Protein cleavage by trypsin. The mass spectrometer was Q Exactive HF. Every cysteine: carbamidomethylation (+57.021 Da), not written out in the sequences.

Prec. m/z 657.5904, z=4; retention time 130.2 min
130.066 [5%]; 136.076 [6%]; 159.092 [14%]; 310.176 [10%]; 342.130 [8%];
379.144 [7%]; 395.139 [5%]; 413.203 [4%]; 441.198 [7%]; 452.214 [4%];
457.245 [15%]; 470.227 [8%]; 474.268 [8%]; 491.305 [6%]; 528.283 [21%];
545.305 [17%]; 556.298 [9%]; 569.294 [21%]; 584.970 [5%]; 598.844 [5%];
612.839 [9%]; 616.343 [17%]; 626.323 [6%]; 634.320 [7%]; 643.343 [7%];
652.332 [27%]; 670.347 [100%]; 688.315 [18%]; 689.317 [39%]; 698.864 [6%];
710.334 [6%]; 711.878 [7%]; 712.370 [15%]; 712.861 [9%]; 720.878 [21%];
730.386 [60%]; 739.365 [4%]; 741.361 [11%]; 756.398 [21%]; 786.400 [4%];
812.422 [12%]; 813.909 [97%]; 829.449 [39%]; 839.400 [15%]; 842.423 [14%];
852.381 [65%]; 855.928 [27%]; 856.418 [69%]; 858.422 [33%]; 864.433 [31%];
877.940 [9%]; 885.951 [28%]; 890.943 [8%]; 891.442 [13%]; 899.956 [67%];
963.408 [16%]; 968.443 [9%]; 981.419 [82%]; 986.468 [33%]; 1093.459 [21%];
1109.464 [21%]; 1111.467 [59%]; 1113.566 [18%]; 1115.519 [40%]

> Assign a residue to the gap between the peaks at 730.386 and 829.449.
Gap of 99.063 observed, consistent with residue mass 99.068 for valine (V).

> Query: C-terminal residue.
R (arginine).

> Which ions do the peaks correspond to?
474.268 (y4); 545.305 (y5); 616.343 (y6); 730.386 (y7); 829.449 (y8); 556.298 (b9^2); 612.839 (b10^2); 670.347 (b11^2); 720.878 (b12^2); 756.398 (b13^2); 813.909 (b14^2); 864.433 (b15^2); 899.956 (b16^2); 457.245 (y4-17); 528.283 (y5-17); 712.370 (y7-18); 812.422 (y8-17); 711.878 (b12-18^2); 855.928 (b15-17^2); 890.943 (b16-18^2); 891.442 (b16-17^2)

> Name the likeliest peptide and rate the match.
RRELEEQLGIDTADTAVNAAEVAR, 99%

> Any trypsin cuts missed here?
Missed after R1 and R2; count 2.

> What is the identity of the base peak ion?
At m/z 670.347: b11^2, corresponding to the first 11 residues (RRELEEQLGID), charge 2+.

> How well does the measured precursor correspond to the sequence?
The mass error is +0.5 ppm, as the calculated m/z is 657.5900.

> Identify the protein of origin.
Putative transmembrane protein (BN1205_038860, B9PXW3, Toxoplasma gondii), residues 147 to 170.